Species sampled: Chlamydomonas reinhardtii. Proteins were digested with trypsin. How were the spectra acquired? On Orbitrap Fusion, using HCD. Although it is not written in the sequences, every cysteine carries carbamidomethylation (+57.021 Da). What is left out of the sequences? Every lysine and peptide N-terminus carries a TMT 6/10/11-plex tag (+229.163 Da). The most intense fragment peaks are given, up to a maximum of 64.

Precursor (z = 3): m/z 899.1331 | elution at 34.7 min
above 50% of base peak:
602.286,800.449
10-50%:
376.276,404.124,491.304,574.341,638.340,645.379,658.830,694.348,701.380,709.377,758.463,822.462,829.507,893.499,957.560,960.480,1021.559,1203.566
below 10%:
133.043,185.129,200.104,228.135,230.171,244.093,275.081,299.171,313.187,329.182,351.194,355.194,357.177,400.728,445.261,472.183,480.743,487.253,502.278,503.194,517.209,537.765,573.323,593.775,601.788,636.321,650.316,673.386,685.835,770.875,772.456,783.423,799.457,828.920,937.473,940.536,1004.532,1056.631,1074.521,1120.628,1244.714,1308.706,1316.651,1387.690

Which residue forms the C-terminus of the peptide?
Lysine (K)

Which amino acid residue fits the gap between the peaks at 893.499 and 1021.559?
Gap: 128.060 | Match: glutamine (Q) | Residue mass: 128.059

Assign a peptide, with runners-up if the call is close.
TNQQVCNELASTVQALAM[+15.9949]DK
Chance of being right: 99%

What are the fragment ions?
Imm-C(cam) at 133.043, int(LA) at 185.129, int(QA) at 200.104, int(QV) at 228.135, whole tag at 230.171, int(NE) at 244.093, int(CN) at 275.081, int(VQA) at 299.171, int(QAL) at 313.187, int(TVQ) at 329.182, y4^2 at 355.194, int(NEL) at 357.177, y1 at 376.276, int(CNE) at 404.124, b2 at 445.261, y2 at 491.304, y7-18^2 at 502.278, int(VCNE) at 503.194, int(CNEL) at 517.209, b3 at 573.323, y3-64 at 574.341, y3 at 638.340, y4-64 at 645.379, a4 at 673.386, b4 at 701.380, y4 at 709.377, y5-64 at 758.463, a5 at 772.456, b5-17 at 783.423, b5 at 800.449, y5 at 822.462, y6 at 893.499, y7-64 at 957.560, b6 at 960.480, y7-17 at 1004.532, y7 at 1021.559, y8-64 at 1056.631, b7 at 1074.521, y8 at 1120.628, b8 at 1203.566, y10-64 at 1244.714, y10 at 1308.706, b9 at 1316.651, b10 at 1387.690